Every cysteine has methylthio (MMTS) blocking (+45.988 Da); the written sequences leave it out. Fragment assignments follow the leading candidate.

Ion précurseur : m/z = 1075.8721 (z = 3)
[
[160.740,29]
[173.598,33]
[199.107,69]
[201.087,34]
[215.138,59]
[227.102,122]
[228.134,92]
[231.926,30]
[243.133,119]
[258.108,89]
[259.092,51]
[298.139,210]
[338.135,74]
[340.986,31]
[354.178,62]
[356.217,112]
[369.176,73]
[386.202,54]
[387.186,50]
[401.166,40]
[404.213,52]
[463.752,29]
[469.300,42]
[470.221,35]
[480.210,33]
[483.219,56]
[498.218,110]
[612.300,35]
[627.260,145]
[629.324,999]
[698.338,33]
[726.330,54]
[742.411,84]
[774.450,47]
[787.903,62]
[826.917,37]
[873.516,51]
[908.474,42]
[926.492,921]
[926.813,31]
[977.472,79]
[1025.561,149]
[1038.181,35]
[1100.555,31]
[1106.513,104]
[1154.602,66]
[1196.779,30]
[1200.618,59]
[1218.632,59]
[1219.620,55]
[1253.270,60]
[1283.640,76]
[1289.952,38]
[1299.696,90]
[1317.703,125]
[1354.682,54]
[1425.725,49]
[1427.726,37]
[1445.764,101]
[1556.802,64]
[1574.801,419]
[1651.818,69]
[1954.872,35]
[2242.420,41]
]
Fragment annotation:
- 404.21: y3 +QEK
- 629.32: y5 +PQ
- 742.41: y6 +I
- 926.49: y8 +PS
- 463.75: y8++
- 1025.56: y9 +V
- 1154.60: y10 +E
- 1283.64: y11 +E
- 1354.68: y12 +A
- 1425.73: y13 +A
- 1651.82: y15 +PE
- 243.13: b2 +EI
- 356.22: b3 +I
- 469.30: b4 +L
- 774.45: b7 +PAH
- 873.52: b8 +V
- 1218.63: b11 +EDT
- 1317.70: b12 +V
- 1445.76: b13 +Q
- 1574.80: b14 +E
- 787.90: b14++
- 386.20: y3-H2O
- 387.19: y3-NH3
- 612.30: y5-NH3
- 908.47: y8-H2O
- 1200.62: b11-H2O
- 1299.70: b12-H2O
- 1556.80: b14-H2O
- 215.14: a2
- 199.11: EP-CO internal
- 201.09: EA internal
- 227.10: EP internal
- 228.13: VQ internal
- 258.11: QE internal
- 259.09: EE internal
- 298.14: PEA internal
- 354.18: PQQ internal
- 369.18: PEAA internal
- 401.17: EAAE internal
- 483.22: PQQE internal
- 498.22: PEAAE internal
- 627.26: PEAAEE internal
Peptide: EIILPAHVEDTVQEPEAAEEVPSIPQQEK
Certainty: 0.99
Mods: none | Molecular formula: C141H225N35O51 | Theoretical neutral mass: 3224.6089 Da | Bond coverage: 18 of 28 | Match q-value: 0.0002 | Taxon: Marchantia polymorpha | Observed mass: 3224.594 Da | Residues the ladder does not order: E1-I2, P5-H7, E9-T11, P15-E16, P22-S23, P25-Q26, Q27-K29

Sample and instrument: Organism(s): Marchantia polymorpha. The peptides result from digestion with trypsin. Fragment spectra were generated by HCD and measured on Orbitrap Exploris 480.